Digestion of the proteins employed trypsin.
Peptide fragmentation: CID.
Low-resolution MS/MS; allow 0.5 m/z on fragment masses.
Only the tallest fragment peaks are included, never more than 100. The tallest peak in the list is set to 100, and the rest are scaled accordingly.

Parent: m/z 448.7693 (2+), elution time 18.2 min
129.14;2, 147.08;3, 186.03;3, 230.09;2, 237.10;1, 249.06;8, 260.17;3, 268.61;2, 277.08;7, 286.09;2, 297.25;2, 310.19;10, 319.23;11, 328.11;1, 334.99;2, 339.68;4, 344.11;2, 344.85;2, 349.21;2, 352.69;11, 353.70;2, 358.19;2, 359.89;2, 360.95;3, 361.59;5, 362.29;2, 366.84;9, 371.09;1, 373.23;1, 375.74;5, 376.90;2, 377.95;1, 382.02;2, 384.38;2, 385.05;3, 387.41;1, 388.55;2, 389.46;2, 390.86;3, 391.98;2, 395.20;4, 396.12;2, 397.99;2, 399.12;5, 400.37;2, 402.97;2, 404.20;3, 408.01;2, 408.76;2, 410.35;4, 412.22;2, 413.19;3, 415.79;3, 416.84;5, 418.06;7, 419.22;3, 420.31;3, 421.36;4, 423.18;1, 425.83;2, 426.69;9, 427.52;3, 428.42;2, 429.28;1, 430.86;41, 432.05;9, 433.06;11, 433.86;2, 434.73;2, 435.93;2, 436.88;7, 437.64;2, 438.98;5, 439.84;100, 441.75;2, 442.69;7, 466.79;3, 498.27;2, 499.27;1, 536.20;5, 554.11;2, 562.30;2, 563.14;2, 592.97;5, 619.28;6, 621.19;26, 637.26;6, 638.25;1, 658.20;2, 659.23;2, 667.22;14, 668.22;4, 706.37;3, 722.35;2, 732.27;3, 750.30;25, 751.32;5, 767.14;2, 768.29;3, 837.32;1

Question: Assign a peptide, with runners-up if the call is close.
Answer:
1) RELHTIK (confidence 98%)

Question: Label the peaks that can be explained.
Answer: 147.08: y1; 260.17: y2; 286.09: b2; 310.19: b5-H2O++; 319.23: b5++; 399.12: b3; 439.84: parent-H2O++; 498.27: y4; 536.20: b4; 619.28: b5-H2O; 637.26: b5; 638.25: b5 isotope; 732.27: b6-H2O; 750.30: b6; 751.32: b6 isotope

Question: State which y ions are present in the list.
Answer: y1, y2 and y4.